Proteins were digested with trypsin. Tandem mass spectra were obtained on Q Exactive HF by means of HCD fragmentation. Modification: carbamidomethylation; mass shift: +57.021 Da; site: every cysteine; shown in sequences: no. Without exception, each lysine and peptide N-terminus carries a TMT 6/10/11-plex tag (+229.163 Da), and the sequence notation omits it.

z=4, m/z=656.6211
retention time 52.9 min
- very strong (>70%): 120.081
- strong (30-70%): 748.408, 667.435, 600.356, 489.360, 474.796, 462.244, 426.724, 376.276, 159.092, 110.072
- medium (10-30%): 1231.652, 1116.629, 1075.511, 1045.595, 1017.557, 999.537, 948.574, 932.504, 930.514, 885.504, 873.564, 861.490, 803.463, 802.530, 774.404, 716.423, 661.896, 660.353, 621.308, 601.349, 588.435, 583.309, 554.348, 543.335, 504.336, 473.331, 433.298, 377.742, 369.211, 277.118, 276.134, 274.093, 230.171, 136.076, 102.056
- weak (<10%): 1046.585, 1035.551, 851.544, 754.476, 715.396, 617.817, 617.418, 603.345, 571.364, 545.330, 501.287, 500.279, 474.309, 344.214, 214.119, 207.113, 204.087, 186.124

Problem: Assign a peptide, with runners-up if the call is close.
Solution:
1. AMIDNWDILFQVPPHIQK (99%)

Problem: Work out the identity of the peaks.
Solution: y1 at 376.28, y2 at 504.34, y3 at 617.42, y4 at 754.48, y4 2+ at 377.74, y6 at 948.57, y6 2+ at 474.80, y9 2+ at 661.90, b3 at 545.33, b4 at 660.35, b5 at 774.40, b7 at 1075.51, Imm-H at 110.07, Imm-F at 120.08, Imm-W at 159.09, intact tag at 230.17

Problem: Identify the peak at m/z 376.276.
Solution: m/z 376.276 corresponds to y1, i.e. the last residue (K), charge 1+.